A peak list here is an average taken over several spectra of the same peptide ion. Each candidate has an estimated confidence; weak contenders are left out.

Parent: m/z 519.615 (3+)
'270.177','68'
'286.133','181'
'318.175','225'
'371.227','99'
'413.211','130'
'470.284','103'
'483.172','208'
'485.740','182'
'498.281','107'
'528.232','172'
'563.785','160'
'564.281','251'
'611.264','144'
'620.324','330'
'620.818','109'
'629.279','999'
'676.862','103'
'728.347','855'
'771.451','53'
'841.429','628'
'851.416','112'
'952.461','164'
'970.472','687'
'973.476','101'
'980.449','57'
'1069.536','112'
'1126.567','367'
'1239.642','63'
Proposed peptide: GFLLGVELVTDHEK
Assignment confidence: 0.99
Other possibilities: none close
Elemental formula: C71H113N17O22; Monoisotopic mass: 1555.8246 Da; Intensity explained: 87%; Order taken from the database: G1-F2, H12-K14
Annotation:
629.28  y5
728.35  y6
970.47  y8
841.43  y7
1126.57  y10
620.32  y11(2+)
318.18  b3
483.17  internal-TDHE
485.74  y8(2+)
286.13  internal-GVE
528.23  y4
952.46  y8-H2O
563.79  y10(2+)
611.26  y5-H2O
413.21  y3
1069.54  y9
620.82  y11(2+) M+1
676.86  y12(2+)
270.18  internal-LGV
1239.64  y11

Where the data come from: Sample from Zea mays. Fragmentation mode: CID.